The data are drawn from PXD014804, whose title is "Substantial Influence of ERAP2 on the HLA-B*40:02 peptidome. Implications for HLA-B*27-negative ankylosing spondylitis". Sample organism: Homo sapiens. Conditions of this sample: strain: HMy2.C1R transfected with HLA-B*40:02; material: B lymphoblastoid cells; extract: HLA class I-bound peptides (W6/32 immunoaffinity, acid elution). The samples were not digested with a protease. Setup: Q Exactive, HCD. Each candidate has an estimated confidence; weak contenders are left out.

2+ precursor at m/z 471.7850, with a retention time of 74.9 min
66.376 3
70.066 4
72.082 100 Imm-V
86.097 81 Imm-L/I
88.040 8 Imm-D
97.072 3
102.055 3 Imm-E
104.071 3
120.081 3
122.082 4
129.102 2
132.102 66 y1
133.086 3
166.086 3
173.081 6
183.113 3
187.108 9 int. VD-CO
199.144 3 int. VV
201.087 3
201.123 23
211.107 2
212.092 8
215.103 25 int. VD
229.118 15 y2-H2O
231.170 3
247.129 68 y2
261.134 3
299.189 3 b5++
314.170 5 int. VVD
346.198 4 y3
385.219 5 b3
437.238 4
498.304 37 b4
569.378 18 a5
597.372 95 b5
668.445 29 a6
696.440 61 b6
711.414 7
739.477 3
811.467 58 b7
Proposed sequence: REVIVVDL (confidence 90%); alternatively VRIEVVDI (confidence 5%)
Another sequence also explains some of the peaks.
Modifications: none
Chemical formula: C42H75N11O13
Calculated mass: 941.5546 Da
Error: +0.9 ppm
Explained intensity: 88%
Bond coverage: 5 of 7
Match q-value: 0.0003
Source protein: Uncharacterized protein C2orf74 (C2orf74, A8MZ97)
Organism: Homo sapiens
Neutral mass: 941.555 Da
Residues the ladder does not order: R1-V3